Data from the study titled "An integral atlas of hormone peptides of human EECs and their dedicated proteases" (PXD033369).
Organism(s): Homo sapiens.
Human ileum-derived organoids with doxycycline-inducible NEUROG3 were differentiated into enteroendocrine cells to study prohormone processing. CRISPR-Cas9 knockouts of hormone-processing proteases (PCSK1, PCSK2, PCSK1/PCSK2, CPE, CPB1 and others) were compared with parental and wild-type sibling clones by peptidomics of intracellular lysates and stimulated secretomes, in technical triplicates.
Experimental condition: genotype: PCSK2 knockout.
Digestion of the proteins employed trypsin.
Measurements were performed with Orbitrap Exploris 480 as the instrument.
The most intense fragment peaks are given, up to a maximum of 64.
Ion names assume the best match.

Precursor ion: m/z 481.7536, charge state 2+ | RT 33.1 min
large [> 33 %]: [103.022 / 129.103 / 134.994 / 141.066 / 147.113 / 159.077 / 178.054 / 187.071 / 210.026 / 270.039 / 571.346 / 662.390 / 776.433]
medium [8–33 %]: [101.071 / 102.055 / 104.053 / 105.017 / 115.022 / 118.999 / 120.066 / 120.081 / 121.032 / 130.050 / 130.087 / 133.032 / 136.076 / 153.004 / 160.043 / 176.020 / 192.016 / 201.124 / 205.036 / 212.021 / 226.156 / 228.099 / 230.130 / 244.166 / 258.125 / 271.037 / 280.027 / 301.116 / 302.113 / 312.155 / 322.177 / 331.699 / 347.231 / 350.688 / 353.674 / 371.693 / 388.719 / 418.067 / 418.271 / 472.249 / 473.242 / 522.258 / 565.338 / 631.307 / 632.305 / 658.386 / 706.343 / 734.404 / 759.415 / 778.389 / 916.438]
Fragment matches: {"y1": 147.113, "y3": 347.231, "y4": 418.271, "y5": 565.338, "y6": 662.390, "y6++": 331.699, "y7": 776.433, "y7++": 388.719, "b2": 187.071, "b3": 301.116, "y1-H2O": 129.103, "y1-NH3": 130.087, "y4-NH3++": 201.124, "y7-NH3": 759.415, "a2": 159.077, "precursor-NH3++": 473.242, "Imm-E": 102.055, "Imm-F": 120.081}
Assignment: GENPFATVK
Confidence in the match: 0.99
Formula: C43H67N11O14; Theoretical neutral mass: 961.4869 Da; Precursor error: +6.0 ppm; Matched intensity: 37%; Backbone bonds with an ion: 6 of 8; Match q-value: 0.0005; Source protein: BAR/IMD domain-containing adapter protein 2-like 1 (BAIAP2L1, Q9UHR4); Neutral mass: 961.493 Da; Peptide ends: one end was not made by the enzyme; Residues the ladder does not order: G1-E2, T7-V8